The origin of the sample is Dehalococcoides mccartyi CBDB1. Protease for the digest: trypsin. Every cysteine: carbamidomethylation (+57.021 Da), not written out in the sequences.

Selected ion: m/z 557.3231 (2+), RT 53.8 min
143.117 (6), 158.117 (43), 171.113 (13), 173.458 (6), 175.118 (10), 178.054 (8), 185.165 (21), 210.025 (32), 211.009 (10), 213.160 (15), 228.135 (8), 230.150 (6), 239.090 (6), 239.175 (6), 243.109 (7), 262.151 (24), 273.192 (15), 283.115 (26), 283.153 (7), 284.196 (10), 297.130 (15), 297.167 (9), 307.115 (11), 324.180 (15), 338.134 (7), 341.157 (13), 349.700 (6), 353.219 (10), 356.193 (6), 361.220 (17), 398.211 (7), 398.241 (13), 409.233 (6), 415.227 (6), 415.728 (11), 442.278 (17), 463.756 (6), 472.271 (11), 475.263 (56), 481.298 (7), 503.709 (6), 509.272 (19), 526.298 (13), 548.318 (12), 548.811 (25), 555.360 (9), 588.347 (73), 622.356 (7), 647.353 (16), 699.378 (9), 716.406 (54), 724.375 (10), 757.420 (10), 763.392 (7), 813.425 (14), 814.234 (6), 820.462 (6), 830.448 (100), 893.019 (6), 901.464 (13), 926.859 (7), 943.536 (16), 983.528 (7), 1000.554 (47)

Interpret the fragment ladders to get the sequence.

The precursor, m/z 557.3231 with charge state 2+, has neutral mass 1112.632 Da.

y series, C-terminal residue first, counted from water plus a proton (19.018):
y1 175.118: +156.100 = R
y2 262.151: +87.033 = S
y3 361.220: +99.069 = V
y4 475.263: +114.043 = N
y5 588.347: +113.084 = L/I
y6 716.406: +128.059 = Q
y7 830.448: +114.042 = N
y8 943.536: +113.088 = L/I
y9 1000.554: +57.018 = G
MH+ - last y ion: 113.08 = L/I

b-ion ladder, read starting at the N-terminus, from a single proton (1.007):
b2 171.113: +170.106 = a mass that would fit A + V, or G + L/I
b3 284.196: +113.083 = L/I
b4 398.241: +114.045 = N
b5 526.298: +128.057 = Q

The matched peptide is LGLNQLNVSR, calculated mass 1112.630 Da. Caveat: nothing in these steps tells L from I.

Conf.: very high, 99%
Peak identities: 143.117: a2, 171.113: b2, 175.118: y1, 228.135: int(LN), 243.109: int(NQ), 262.151: y2, 284.196: b3, 349.700: y6-H2O++, 356.193: int(LNQ), 361.220: y3, 398.241: b4, 415.728: y7++, 463.756: y8-NH3++, 472.271: y8++, 475.263: y4, 509.272: b5-NH3, 526.298: b5, 548.318: prec-H2O++, 548.811: prec-NH3++, 588.347: y5, 622.356: b6-NH3, 699.378: y6-NH3, 716.406: y6, 813.425: y7-NH3, 830.448: y7, 943.536: y8, 983.528: y9-NH3, 1000.554: y9